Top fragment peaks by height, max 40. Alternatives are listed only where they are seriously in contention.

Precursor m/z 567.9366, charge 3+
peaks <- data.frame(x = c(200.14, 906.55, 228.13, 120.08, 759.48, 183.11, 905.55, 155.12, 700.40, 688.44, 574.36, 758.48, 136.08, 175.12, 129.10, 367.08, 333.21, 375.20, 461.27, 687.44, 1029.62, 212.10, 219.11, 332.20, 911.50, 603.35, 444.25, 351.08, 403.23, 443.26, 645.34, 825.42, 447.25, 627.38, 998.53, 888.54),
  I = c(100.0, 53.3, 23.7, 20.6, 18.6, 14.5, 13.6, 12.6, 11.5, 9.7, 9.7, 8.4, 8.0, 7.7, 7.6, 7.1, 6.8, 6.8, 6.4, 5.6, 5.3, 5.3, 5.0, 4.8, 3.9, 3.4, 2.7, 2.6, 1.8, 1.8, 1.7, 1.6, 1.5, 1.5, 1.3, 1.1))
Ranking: {"[Acetyl]-MMQGDVSPNPSLIDR": "90%"}
Modified residues: acetylation on the N-terminus | Calculated mass: 1700.7862 Da | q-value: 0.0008 | Protein: Transmembrane protein 209 (Tmem209, Q8BRG8) | Organism: Mus musculus | Stretches of unproven order: M1-V6, P8-N9, S11-L12, I13-D14
Peak annotations: [(175.12, "y1"), (403.23, "y3"), (447.25, "y8-H2O 2+"), (603.35, "y5"), (700.40, "y6"), (911.50, "y8"), (998.53, "y9")]
Probable co-eluting peptide: NIFAILQSVK/2 at m/z 566.84, with b2 228.13, y3 333.21, b3 375.20, y4 461.27, y5 574.36, y6 687.44, y7 758.48, y8 905.55

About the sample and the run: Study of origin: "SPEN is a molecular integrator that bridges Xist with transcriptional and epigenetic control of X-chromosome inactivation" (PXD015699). Source organism: Mus musculus. Recorded for this sample: material: nuclear extract; extract: GFP-trap immunoprecipitate. Proteolytic enzyme: trypsin. Note that the data were acquired on Q Exactive HF-X with HCD fragmentation.